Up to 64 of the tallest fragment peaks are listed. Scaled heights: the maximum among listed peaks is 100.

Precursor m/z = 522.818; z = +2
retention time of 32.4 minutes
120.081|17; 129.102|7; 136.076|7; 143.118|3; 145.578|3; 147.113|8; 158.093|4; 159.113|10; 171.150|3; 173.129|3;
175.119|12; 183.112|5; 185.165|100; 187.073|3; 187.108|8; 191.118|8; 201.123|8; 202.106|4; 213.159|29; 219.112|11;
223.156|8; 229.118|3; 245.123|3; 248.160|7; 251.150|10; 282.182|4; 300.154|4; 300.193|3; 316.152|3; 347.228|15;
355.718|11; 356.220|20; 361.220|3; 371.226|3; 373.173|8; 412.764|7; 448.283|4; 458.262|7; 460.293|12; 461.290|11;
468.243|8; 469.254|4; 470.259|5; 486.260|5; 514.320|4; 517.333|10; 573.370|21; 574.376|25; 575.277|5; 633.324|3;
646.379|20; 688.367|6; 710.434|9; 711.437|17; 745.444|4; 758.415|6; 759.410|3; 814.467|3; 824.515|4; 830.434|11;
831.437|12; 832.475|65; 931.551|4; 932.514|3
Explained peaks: y1 +K at 147.113, y2 +T at 248.160, y3 +V at 347.228, y5 +GI at 517.333, y6 +E at 646.379, y7 +V at 745.444, y8 +S at 832.475, y9 +V at 931.551, b2 +LV at 213.159, b3 +S at 300.193, y1-H2O at 129.102, y8-H2O at 814.467, b3-H2O at 282.182, a2 at 185.165, VS-CO internal at 159.113, VT-CO internal at 173.129, VT-H2O internal at 183.112, EG internal at 187.073, VS internal at 187.108, VT internal at 201.123, VE internal at 229.118, EGI internal at 300.154, SVE internal at 316.152, GIVT internal at 371.226, SVEG internal at 373.173
Peptide: LVSVEGIVTK
P(correct): 99%
Competing matches: -
PTMs: none
Monoisotopic mass: 1043.6227 Da
Intensity explained: 51%
Bond coverage: 8 of 9
Species: Saccharomyces cerevisiae
Measured neutral mass: 1043.621 Da
Likely co-fragmented peptide: FALHLVVSR (2+, m/z 521.31): y1 at 175.119, b2 at 219.112, y3 at 361.220, b4 at 469.254, y5 at 573.370, y6 at 710.434

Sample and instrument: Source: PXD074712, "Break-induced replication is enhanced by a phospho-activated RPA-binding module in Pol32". Species in the dataset: Escherichia coli and Saccharomyces cerevisiae. Peptides were produced with trypsin as the protease. Fragmentation: HCD; instrument: Orbitrap Exploris 480.